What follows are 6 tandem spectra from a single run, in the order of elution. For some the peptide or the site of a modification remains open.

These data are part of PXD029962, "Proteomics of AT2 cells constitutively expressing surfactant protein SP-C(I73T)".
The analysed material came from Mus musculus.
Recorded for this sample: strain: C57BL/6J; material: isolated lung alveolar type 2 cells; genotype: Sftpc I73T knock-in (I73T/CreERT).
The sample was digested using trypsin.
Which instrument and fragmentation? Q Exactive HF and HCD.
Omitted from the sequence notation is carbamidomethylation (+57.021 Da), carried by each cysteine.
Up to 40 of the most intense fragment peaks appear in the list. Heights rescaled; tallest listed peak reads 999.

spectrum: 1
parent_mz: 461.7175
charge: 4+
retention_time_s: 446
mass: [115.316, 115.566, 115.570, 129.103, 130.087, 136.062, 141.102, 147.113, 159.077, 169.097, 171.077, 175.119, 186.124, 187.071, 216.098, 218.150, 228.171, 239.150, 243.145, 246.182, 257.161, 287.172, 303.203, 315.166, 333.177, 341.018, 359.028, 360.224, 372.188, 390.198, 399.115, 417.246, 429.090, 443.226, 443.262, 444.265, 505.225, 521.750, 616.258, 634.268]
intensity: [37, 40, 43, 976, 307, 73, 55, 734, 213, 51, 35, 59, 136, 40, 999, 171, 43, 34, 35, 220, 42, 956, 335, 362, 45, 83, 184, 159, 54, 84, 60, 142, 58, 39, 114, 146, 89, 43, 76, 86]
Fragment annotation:
129.103	y1-H2O
130.087	y1-NH3
147.113	y1
169.097	b2-NH3
186.124	b2
218.150	y2
239.150	b3-H2O
257.161	b3
315.166	y3-H2O
333.177	y3
372.188	b4
390.198	y4
443.226	b5
505.225	y5
521.750	b11²⁺
616.258	y6-H2O
634.268	y6
Top candidate: GKADAGKDANNPAEN[+0.9840]GDAK
Confidence in the match: secure
Mass error: +3.5 ppm
Protein match: Non-histone chromosomal protein HMG-17 (Hmgn2, P09602)

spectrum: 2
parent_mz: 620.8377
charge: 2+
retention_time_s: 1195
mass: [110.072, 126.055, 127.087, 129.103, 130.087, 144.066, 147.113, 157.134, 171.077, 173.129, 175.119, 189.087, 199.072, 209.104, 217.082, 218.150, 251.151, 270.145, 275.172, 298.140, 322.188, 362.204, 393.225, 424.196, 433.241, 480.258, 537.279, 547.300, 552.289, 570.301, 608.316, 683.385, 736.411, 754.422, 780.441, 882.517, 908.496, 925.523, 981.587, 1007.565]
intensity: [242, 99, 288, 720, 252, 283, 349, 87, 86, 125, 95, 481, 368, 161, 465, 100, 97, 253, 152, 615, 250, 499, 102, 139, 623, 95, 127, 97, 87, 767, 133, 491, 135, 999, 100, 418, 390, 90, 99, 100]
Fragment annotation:
110.072	immonium H
129.103	y1-H2O
130.087	y1-NH3
147.113	y1
189.087	a2
199.072	b2-H2O
209.104	internal-HA
217.082	b2
218.150	y2
251.151	internal-LH
275.172	y3
298.140	b3-H2O
322.188	internal-ALH
362.204	y4
393.225	internal-ALHA
433.241	y5
552.289	y6-H2O
570.301	y6
683.385	y7
736.411	y8-H2O
754.422	y8
908.496	y9-NH3
925.523	y9
1007.565	y10-NH3
Top candidate: DTVK[+43.0058]ALHASGAK
Confidence in the match: probable
Mass error: +3.0 ppm
Protein match: Carbonyl reductase [NADPH] 2 (Cbr2, P08074)

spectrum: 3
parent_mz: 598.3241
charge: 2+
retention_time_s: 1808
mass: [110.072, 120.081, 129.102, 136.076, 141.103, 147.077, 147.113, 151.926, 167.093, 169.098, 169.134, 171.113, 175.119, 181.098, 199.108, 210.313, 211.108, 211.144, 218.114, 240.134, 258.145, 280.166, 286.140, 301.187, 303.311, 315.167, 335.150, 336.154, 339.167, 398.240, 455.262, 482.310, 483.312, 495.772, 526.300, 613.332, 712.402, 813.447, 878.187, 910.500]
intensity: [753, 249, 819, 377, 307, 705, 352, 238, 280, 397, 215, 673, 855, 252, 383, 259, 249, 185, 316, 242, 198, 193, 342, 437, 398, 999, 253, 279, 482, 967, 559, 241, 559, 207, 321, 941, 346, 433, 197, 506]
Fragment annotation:
129.102	y1-H2O
147.113	y1
171.113	b2
258.145	a3
286.140	b3
301.187	y3
315.167	internal-VSAG
398.240	y4
455.262	y5
526.300	y6
613.332	y7
712.402	y8
813.447	y9
910.500	y10
Top candidate: IGDPTVSAGPPGK
Confidence in the match: secure
Mass error: +7.7 ppm
Protein match: Chitinase-like protein 4 (Chil4, Q91Z98)

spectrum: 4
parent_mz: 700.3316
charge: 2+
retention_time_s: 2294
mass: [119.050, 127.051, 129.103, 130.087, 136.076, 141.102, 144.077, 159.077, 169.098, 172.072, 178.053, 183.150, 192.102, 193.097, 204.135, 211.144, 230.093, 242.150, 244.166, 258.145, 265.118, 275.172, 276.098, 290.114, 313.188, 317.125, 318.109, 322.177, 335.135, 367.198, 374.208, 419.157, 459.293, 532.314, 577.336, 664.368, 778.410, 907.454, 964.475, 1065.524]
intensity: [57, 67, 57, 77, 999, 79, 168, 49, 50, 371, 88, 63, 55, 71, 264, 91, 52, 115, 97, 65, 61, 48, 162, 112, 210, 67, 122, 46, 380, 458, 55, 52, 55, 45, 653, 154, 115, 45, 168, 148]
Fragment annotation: none
Top candidate: unknown

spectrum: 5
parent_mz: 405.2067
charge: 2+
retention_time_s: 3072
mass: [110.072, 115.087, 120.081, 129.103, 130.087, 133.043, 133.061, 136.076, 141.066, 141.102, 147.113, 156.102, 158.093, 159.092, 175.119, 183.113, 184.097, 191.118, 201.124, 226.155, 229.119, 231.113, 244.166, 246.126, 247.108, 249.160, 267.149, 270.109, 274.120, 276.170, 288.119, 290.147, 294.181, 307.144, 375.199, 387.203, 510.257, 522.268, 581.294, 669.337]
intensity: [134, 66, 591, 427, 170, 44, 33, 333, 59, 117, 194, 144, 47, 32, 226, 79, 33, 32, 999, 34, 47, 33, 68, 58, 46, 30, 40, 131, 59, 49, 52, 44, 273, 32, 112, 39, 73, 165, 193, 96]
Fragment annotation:
120.081	immonium F
129.103	y1-H2O
130.087	y1-NH3
147.113	y1
201.124	a2
229.119	b2
270.109	internal-ASE-H2O
276.170	y2-H2O
288.119	internal-ASE
294.181	y2
510.257	y4
581.294	y5
Top candidate: DIASEFK
Confidence in the match: outside chance

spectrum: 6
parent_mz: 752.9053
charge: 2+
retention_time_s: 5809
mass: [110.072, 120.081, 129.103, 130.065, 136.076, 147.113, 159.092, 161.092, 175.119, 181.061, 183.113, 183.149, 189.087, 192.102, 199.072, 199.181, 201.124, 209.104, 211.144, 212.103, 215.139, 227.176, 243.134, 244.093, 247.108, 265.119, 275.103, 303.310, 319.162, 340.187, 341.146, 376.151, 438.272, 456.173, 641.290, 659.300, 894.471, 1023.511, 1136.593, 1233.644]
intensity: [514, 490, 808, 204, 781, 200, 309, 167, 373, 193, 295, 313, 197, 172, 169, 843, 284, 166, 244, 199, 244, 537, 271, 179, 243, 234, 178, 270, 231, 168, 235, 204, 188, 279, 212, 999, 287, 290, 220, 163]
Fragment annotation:
136.076	immonium Y
175.119	y1
183.113	b2-H2O
201.124	b2
340.187	internal-PLE
894.471	y8
1023.511	y9
1136.593	y10
1233.644	y11
Top candidate: VTAPLEAEYSGLVR
Confidence in the match: probable
Mass error: +1.8 ppm